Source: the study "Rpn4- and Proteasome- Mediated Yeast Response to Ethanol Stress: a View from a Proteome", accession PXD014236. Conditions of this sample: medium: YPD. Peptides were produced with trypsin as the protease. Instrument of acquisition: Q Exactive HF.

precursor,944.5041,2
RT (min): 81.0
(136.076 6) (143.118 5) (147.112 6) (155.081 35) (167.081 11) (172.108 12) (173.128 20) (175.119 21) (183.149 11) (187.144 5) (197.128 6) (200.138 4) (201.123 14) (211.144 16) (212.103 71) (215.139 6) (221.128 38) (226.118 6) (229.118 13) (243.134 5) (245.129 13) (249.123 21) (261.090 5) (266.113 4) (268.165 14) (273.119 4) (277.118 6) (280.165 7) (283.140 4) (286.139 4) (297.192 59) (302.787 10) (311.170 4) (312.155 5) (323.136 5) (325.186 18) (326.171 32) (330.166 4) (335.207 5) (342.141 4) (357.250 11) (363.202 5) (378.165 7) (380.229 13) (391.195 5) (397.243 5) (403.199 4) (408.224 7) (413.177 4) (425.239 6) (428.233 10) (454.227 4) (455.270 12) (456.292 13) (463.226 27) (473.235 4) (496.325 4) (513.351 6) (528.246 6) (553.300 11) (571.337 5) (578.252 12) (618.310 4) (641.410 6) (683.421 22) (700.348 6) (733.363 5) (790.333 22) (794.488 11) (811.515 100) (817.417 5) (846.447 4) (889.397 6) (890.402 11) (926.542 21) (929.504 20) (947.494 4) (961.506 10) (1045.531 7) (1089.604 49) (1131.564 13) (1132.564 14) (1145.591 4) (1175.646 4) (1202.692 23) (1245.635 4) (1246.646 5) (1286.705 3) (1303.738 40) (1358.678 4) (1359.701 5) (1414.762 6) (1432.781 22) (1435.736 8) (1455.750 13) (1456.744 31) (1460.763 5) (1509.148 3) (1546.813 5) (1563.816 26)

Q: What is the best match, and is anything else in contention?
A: GPGLMETIYDGIQRPLK (prob. 99%)

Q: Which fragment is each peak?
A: y7 at 811.515; b3 at 212.103; a4 at 297.192; y9 at 1089.604; y11 at 1303.738; b2 at 155.081; y13 at 1563.816; y10 at 1202.692; y12 at 1432.781; y8 at 926.542; b4 at 325.186; internal-PGL at 268.165; internal-GIQR at 455.270; y7-17 at 794.488; y3 at 357.250; immonium Y at 136.076; y1 at 147.112; y12-18 at 1414.762; y4 at 513.351; internal-PGLME at 528.246; y5 at 641.410; y4-17 at 496.325; internal-DGI at 286.139; y11-17 at 1286.705

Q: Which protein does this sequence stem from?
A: V-type proton ATPase catalytic subunit A (VMA1, P17255), residues 98 to 114.

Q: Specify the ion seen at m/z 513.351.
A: The peak at m/z 513.351 comes from y4, that is, the last 4 residues (RPLK), charge 1+.

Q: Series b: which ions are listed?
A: b2, b3 and b4.

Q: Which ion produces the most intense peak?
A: Peak m/z 811.515 -> y7: the last 7 residues (GIQRPLK), charge 1+.